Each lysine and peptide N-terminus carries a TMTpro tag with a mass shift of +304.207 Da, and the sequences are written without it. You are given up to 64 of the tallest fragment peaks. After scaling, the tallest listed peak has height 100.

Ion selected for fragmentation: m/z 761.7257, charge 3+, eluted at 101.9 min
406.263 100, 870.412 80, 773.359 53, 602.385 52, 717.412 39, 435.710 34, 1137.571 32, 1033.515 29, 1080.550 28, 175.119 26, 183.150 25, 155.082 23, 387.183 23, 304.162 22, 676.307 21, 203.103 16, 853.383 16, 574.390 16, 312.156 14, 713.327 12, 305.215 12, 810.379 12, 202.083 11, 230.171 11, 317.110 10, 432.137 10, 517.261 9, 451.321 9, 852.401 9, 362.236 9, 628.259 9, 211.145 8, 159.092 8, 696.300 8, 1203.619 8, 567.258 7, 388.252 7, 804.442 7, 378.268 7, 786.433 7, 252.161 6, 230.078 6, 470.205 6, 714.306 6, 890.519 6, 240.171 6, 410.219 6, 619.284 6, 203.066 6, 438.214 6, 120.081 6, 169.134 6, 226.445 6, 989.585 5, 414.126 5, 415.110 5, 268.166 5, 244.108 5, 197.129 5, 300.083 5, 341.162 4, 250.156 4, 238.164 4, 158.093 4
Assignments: {"175.119": "y1", "304.162": "y2", "619.284": "y4", "676.307": "y5", "773.359": "y6", "387.183": "y6^2", "870.412": "y7", "435.710": "y7^2", "1080.550": "y9", "1137.571": "y10", "406.263": "b1", "602.385": "b3", "717.412": "b4", "804.442": "b5", "1033.515": "b7", "1203.619": "b9", "158.093": "y1-17", "852.401": "y7-18", "853.383": "y7-17", "786.433": "b5-18", "378.268": "a1", "574.390": "a3", "155.082": "int(GP)", "169.134": "int(PV-28)", "183.150": "int(PL-28)", "197.129": "int(PV)", "202.083": "int(SN)", "203.066": "int(DS)", "211.145": "int(PL)", "230.078": "int(ND)", "244.108": "int(GW)", "268.166": "int(LGP)", "312.156": "int(PVD)", "317.110": "int(DSN)", "341.162": "int(PGW)", "432.137": "int(DSND)", "438.214": "int(PPGW)", "470.205": "int(PGWE)", "567.258": "int(PPGWE)", "628.259": "int(PVDSND)", "696.300": "int(PPGWEE)", "159.092": "imm(W)", "305.215": "intact tag"}
Candidate: TPVDSNDLGPLPPGWEER (confidence 0.99)
Formula: C95[13C]7H156N24[15N]2O33
Calculated mass: 2282.1504 Da
Precursor error: +2.1 ppm
Precursor neutral mass: 2282.155 Da
Residues whose order the peaks leave open: P2-V3, N6-D7, P10-L11, W15-E16

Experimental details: Species of origin: Rattus norvegicus. Conditions of this sample: material: whole brain. The digestion used trypsin. Instrument used: Orbitrap Fusion. Fragmentation used: HCD.